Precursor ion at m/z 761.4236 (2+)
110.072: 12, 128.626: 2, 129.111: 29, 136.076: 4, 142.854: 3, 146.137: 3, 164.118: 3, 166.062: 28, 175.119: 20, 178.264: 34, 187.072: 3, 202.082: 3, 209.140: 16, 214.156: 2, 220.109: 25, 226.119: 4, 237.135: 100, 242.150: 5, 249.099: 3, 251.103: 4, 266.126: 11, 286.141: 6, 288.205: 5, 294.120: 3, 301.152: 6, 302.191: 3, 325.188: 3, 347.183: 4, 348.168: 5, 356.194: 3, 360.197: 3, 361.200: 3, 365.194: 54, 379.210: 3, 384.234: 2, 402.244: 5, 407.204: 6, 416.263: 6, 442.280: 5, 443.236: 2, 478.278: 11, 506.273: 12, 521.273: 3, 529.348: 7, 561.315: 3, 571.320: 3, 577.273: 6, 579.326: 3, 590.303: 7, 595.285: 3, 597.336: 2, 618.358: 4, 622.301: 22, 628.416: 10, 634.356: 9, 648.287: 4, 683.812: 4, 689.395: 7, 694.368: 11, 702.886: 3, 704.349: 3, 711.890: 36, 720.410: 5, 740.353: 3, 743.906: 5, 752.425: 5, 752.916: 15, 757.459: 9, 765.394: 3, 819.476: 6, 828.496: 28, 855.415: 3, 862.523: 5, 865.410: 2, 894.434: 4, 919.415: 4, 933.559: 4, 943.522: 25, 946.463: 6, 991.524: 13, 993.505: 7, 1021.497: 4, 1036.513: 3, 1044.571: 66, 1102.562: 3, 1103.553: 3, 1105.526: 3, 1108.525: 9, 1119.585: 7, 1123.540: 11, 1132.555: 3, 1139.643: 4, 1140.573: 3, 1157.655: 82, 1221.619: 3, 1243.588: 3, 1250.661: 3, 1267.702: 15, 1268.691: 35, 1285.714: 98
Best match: VHQLTDAEVLQIR, 0.99
Modified residues: none
Molecular formula: C66H112N20O21
Theoretical neutral mass: 1520.8311 Da
Mass error: +1.0 ppm
Explained intensity: 65%
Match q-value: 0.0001
Protein match: Small ribosomal subunit protein uS13 (rpsM, Q2K9J4)
Residues: 45-57
Protein's organism: Rhizobium etli
Observed mass: 1520.833 Da
Residues the ladder does not order: none
Peaks accounted for: 175.119 y1+ | 288.205 y2+ | 416.263 y3+ | 529.348 y4+ | 628.416 y5+ | 757.459 y6+ | 828.496 y7+ | 943.522 y8+ | 1044.571 y9+ | 1157.655 y10+ | 1285.714 y11+ | 711.890 y12++ | 237.135 b2+ | 365.194 b3+ | 478.278 b4+ | 579.326 b5+ | 765.394 b7+ | 894.434 b8+ | 993.505 b9+ | 1139.643 y10-H2O+ | 1267.702 y11-H2O+ | 1268.691 y11-NH3+ | 634.356 y11-H2O++ | 702.886 y12-H2O++ | 347.183 b3-H2O+ | 348.168 b3-NH3+ | 561.315 b5-H2O+ | 209.140 a2+ | 752.425 parent-H2O++ | 752.916 parent-NH3++ | 187.072 DA internal | 214.156 QL-CO internal | 242.150 QL internal | 266.126 HQ internal | 379.210 HQL internal | 110.072 immonium H

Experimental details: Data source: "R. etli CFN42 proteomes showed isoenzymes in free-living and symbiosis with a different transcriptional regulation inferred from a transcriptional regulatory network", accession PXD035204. Species: Rhizobium etli CFN 42. The sample: strain: CFN42; material: free-living cells; setting: free-living culture; time: 6 h growth; medium: minimal medium with ammonium chloride and succinate. Protein cleavage by trypsin. Instrument: LTQ (fragmentation by HCD).